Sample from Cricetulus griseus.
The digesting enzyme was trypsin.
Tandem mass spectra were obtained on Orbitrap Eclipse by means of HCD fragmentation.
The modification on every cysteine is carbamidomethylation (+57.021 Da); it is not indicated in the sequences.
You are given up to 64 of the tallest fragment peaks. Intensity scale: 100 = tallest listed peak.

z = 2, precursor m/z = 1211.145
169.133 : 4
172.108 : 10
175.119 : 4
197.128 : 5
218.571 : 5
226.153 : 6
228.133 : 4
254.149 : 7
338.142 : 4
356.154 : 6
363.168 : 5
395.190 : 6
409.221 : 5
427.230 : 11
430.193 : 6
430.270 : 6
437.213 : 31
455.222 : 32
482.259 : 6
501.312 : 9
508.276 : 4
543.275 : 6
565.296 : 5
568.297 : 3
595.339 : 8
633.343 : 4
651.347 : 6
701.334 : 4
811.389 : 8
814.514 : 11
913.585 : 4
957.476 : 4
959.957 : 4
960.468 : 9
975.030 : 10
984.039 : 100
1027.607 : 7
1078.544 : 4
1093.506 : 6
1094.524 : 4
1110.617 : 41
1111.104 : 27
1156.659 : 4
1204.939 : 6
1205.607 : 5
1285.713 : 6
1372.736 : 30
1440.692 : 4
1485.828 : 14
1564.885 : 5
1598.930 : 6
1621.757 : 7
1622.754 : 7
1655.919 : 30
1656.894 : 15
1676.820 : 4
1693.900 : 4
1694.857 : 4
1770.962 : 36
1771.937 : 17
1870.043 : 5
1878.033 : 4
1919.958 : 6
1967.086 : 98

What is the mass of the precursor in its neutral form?
(m/z − 1.00728) × 2 = 2420.275 Da.

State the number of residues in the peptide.
Number of residues: 25.

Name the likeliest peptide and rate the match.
{"GGSPGVPVN[Deamidated]GLISEENVSLLAAALR": "secure, 98%"}

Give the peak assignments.
169.133 = int(VP-CO), 175.119 = y1, 197.128 = int(VP), 254.149 = int(PGV), 338.142 = b5-H2O, 356.154 = b5, 427.230 = a6, 430.193 = int(ENVS), 430.270 = y4, 437.213 = b6-H2O, 455.222 = b6, 482.259 = int(PVN[Deamidated]GL), 501.312 = y5, 565.296 = int(PGVPVN[Deamidated]), 633.343 = b8-H2O, 651.347 = b8, 814.514 = y8, 913.585 = y9, 975.030 = y19-H2O^2, 984.039 = y19^2, 1027.607 = y10, 1110.617 = y22^2, 1156.659 = y11, 1285.713 = y12, 1372.736 = y13, 1485.828 = y14, 1598.930 = y15, 1655.919 = y16, 1676.820 = b18-H2O, 1694.857 = b18, 1770.962 = y17, 1870.043 = y18, 1967.086 = y19

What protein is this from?
Monofunctional C1-tetrahydrofolate synthase, mitochondrial (Mthfd1l, G3GU10), residues 299 to 323.

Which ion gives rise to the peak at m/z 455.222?
The ion at m/z 455.222 is b6, corresponding to the first 6 residues (GGSPGV), charge 1+.